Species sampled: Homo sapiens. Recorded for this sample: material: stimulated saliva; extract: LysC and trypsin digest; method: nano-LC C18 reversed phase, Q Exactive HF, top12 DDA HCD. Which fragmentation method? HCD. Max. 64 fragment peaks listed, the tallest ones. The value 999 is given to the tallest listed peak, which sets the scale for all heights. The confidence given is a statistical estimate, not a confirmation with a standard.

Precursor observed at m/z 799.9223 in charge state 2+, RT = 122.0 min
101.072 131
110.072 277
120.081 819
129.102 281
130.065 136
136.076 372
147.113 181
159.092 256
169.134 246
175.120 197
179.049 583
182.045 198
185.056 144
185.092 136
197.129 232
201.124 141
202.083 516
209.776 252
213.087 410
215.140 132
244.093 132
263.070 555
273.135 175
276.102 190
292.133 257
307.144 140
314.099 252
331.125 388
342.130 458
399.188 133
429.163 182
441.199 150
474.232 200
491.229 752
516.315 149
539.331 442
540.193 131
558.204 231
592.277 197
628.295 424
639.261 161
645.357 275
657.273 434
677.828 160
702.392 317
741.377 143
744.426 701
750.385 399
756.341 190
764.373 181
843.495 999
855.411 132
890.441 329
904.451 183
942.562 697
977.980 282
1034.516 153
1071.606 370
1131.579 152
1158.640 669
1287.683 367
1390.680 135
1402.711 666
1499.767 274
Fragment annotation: y4 at 516.315, y5 +E at 645.357, y6 +V at 744.426, y7 +V at 843.495, y8 +V at 942.562, y9 +E at 1071.606, y10 +S at 1158.640, y11 +E at 1287.683, y12 +D at 1402.711, y13 +P at 1499.767, y13++ at 750.385, b2 +VP at 197.129, b4 +DE at 441.199, b6 +SE at 657.273, b7 +V at 756.341, b8 +V at 855.411, b12++ at 677.828, y13-H2O++ at 741.377, b6-H2O at 639.261, a2 at 169.134, internal PDE at 342.130, internal PDES at 429.163, internal PDESE at 558.204
Candidates:
  VPDESEVVVERDII (99%)
Protein match: Protein-glutamine gamma-glutamyltransferase E (TGM3, Q08188)
Taxon: Homo sapiens
Residues the ladder does not order: R11-D12